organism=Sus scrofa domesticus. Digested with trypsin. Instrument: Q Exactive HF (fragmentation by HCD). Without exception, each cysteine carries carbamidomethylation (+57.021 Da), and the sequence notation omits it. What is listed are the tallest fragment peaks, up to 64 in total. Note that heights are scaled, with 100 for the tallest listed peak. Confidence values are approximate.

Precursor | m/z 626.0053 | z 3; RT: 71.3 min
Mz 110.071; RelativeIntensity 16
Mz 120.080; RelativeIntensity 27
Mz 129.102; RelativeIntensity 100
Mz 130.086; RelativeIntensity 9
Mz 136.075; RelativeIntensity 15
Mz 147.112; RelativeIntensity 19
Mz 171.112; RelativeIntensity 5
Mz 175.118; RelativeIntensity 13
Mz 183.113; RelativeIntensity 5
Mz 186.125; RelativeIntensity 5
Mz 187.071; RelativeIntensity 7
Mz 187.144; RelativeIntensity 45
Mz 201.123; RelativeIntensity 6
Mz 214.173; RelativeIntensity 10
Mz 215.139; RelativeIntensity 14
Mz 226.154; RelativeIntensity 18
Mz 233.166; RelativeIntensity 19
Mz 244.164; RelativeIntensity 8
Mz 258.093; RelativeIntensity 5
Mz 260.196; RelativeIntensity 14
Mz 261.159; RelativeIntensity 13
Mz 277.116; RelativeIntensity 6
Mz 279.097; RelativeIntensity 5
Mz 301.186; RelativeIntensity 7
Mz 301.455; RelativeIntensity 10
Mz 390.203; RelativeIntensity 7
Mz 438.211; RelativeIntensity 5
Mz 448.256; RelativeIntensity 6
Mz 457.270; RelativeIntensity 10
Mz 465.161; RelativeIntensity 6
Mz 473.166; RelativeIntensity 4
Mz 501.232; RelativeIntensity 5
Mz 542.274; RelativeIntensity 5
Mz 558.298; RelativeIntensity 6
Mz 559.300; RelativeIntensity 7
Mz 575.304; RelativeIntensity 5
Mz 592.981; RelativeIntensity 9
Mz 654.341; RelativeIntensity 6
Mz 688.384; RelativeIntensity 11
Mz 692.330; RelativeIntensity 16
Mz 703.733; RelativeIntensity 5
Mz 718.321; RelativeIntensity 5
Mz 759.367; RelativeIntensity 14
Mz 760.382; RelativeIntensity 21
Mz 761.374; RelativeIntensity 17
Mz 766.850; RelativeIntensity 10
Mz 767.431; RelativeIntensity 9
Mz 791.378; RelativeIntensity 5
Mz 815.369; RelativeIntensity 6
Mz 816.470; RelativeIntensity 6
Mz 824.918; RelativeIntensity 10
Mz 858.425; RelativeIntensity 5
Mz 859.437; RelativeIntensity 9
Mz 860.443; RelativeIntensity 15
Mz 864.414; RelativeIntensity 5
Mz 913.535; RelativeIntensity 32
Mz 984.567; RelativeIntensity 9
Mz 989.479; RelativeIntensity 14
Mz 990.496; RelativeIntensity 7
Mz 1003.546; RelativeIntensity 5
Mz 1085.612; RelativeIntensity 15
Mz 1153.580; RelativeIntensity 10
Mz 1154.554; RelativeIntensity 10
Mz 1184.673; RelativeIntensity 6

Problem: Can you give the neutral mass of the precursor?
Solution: Taking the proton mass 1.00728 off the m/z and then multiplying by 3 gives 1874.994 Da.

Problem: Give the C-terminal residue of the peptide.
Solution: K = lysine.

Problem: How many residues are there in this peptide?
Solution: Number of residues: 17.

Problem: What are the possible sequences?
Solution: VKGEYDVTAPKLEGELK (0.99)

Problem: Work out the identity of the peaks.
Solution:
y1: 147.11
y2: 260.20
y5: 575.30
y6: 688.38
y7: 816.47
y8: 913.54
y8++: 457.27
y9: 984.57
y10: 1085.61
y11: 1184.67
y15++: 824.92
y16+++: 592.98
b6: 692.33
b7: 791.38
y1-H2O: 129.10
y1-NH3: 130.09
y8-H2O++: 448.26
b8-NH3++: 438.21
internal-GEYD: 465.16
internal-PKLEGE: 654.34
imm Y: 136.08